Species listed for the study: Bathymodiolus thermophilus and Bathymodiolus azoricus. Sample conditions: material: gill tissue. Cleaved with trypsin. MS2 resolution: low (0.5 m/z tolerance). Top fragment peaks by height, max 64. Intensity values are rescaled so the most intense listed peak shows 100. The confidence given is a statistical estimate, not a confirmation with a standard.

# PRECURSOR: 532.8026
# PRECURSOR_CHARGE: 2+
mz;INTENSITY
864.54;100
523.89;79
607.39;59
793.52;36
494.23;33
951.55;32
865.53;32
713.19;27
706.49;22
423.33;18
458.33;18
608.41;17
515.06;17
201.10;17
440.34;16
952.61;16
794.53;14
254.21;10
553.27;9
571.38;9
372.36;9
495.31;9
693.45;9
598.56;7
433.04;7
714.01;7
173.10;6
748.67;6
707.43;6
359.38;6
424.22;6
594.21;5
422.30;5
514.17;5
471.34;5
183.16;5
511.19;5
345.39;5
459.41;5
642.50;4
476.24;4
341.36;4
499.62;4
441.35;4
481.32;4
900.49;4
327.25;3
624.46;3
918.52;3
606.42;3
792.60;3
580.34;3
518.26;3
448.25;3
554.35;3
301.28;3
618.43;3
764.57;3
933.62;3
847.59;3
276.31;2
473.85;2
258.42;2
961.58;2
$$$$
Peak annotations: y2 at 276.31; y3 at 423.33; y4 at 494.23; y5 at 607.39; y6 at 706.49; y7 at 793.52; y8 at 864.54; y9 at 951.55; b2 at 201.10; b4 at 359.38; b5 at 458.33; b6 at 571.38; b7 at 642.50; b9 at 918.52; y8-17 at 847.59; y9-18 at 933.62; b2-18 at 183.16; b3-18 at 254.21; b4-18 at 341.36; b5-18 at 440.34; b7-18 at 624.46; b9-18 at 900.49; a2 at 173.10; prec-18^2 at 523.89; y3 isotope at 424.22; b5-18 isotope at 441.35; b5 isotope at 459.41; y4 isotope at 495.31; y5 isotope at 608.41; y6 isotope at 707.43; y7 isotope at 794.53; y8 isotope at 865.53; y9 isotope at 952.61
Proposed sequence: ISASVLAFEK
Assignment confidence: 99%
Modifications: none
Precursor error: -0.7 ppm
Share of listed intensity explained: 77%
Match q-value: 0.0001